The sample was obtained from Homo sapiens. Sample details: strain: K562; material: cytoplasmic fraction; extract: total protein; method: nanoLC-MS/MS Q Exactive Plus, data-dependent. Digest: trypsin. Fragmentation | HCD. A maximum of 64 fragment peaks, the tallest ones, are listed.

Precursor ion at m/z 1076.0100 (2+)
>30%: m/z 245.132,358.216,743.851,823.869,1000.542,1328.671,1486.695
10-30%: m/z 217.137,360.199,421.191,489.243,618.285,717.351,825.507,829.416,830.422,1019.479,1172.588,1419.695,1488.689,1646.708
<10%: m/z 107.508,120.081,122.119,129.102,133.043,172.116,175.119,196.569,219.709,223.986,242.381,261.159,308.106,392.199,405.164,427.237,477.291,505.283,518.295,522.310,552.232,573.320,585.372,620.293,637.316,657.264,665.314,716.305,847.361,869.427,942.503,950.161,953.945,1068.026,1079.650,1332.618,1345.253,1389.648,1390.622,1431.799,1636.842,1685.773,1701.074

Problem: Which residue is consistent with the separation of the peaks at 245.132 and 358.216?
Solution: Observed difference: 113.084. Matching residue: leucine or isoleucine (L/I). Residue mass: 113.084.

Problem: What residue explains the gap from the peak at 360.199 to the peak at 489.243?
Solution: The two peaks differ by 129.044; this matches glutamate (E), residue mass 129.043.

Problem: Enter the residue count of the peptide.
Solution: The peptide is 19 residues long.

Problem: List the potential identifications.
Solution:
1. MLLFC(cam)PGC(cam)GN(deam)GLIVEEGQR, probability 99%

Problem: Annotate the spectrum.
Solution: 120.08 is Imm-F | 133.04 is Imm-C(cam) | 175.12 is y1 | 217.14 is a2 | 245.13 is b2 | 261.16 is int(LF) | 308.11 is int(FC(cam)) | 358.22 is b3 | 360.20 is y3 | 421.19 is int(LFC(cam)) | 477.29 is a4 | 489.24 is y4 | 505.28 is b4 | 618.29 is y5 | 637.32 is a5 | 665.31 is b5 | 717.35 is y6 | 743.85 is y14++ | 823.87 is y15++ | 953.95 is y17++ | 1000.54 is y9 | 1172.59 is y11 | 1332.62 is y12 | 1389.65 is y13 | 1486.70 is y14 | 1646.71 is y15

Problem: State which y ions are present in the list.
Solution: y1, y3, y4, y5, y6, y9, y11, y12, y13, y14, y15 and y17.